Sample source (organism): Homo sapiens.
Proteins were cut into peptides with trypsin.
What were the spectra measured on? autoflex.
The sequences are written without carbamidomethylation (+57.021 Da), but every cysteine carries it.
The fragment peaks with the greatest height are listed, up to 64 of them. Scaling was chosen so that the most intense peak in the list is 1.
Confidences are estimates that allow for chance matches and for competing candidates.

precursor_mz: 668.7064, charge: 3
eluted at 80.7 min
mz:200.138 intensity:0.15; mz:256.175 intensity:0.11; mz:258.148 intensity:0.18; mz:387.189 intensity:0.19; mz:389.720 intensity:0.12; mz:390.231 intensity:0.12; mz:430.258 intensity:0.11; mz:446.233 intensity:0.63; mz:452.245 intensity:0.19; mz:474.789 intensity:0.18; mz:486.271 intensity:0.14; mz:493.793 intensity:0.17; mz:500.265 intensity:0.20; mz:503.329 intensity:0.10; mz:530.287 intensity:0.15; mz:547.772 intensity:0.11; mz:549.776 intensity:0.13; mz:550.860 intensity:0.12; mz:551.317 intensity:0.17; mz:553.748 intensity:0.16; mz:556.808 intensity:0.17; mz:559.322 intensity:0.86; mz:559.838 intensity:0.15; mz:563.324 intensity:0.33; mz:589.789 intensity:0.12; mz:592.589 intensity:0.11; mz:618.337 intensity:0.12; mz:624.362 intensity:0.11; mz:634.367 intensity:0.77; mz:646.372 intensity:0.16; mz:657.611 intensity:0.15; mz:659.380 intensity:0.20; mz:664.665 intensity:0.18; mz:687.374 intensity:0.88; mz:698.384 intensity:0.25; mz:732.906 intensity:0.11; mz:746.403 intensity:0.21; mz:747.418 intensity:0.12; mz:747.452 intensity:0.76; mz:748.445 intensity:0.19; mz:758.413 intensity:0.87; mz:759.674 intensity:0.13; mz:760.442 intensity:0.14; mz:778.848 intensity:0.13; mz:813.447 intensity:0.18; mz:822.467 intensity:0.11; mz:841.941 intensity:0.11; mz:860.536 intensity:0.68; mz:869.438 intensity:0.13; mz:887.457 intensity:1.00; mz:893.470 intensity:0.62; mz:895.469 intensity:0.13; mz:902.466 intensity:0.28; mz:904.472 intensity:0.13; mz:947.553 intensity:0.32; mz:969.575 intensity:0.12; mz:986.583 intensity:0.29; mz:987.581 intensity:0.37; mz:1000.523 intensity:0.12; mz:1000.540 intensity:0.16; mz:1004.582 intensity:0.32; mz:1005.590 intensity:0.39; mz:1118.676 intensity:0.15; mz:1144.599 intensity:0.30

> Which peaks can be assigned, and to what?
446.23 -> y_4; 559.32 -> y_5; 687.37 -> y_6; 758.41 -> y_7; 887.46 -> y_8; 1000.54 -> y_9; 1144.60 -> y_11; 563.32 -> b_5; 634.37 -> b_6; 747.45 -> b_7; 860.54 -> b_8; 947.55 -> b_9; 1004.58 -> b_10; 659.38 -> b_13++; 256.18 -> y_2-H2O; 869.44 -> y_8-H2O; 986.58 -> b_10-H2O; 493.79 -> b_10-H2O++; 387.19 -> SGIE internal; 1005.59 -> b_10 13C

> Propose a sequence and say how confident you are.
LAHIQALISGIEAQLGDVR - confident

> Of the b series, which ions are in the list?
b5, b6, b7, b8, b9, b10 and b13.

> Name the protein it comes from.
Keratin, type I cytoskeletal 19 (KRT19, P08727), residues 335 to 353.